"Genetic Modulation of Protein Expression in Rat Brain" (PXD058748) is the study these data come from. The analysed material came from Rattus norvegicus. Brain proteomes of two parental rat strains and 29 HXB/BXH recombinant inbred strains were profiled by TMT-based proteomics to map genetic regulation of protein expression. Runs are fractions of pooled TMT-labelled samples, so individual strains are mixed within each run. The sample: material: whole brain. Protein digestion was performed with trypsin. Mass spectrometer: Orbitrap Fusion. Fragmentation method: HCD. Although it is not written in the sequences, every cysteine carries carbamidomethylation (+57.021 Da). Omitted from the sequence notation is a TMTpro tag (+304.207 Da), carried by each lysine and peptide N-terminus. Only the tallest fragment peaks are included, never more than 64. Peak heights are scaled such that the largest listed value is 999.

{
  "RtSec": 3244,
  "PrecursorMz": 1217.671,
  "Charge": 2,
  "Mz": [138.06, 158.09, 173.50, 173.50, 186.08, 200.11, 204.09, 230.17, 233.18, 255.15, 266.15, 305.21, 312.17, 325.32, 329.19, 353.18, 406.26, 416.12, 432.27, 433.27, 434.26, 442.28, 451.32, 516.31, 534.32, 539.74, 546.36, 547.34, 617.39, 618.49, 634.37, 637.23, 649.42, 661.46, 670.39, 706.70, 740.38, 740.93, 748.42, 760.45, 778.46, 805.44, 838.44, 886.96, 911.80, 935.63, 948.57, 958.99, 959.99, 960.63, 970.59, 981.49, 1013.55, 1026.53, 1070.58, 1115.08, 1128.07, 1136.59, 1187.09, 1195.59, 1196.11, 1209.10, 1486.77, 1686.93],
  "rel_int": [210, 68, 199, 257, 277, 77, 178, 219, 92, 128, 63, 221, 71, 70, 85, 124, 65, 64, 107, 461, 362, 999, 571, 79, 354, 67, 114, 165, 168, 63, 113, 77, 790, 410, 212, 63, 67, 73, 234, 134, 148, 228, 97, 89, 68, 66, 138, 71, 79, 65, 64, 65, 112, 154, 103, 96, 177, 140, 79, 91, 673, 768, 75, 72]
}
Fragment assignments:
451.32: y1 +K
649.42: y3 +PT
778.46: y4 +E
948.57: y6 +AV
1686.93: y14
434.26: b1 +E
547.34: b2 +I
634.37: b3 +S
748.42: b4 +N
805.44: b5 +G
1070.58: b8 +PPA
1486.77: b12
760.45: y4-H2O
406.26: a1
266.15: internal-PPA
305.21: intact tag
Likeliest peptide: EISNGPPALTSDAVEPTK [99%]
Modified residues: only the fixed ones
Monoisotopic mass: 2433.3248 Da
Observed mass: 2433.327 Da
Order taken from the database: P6-A8, L9-D12, A13-V14, P16-T17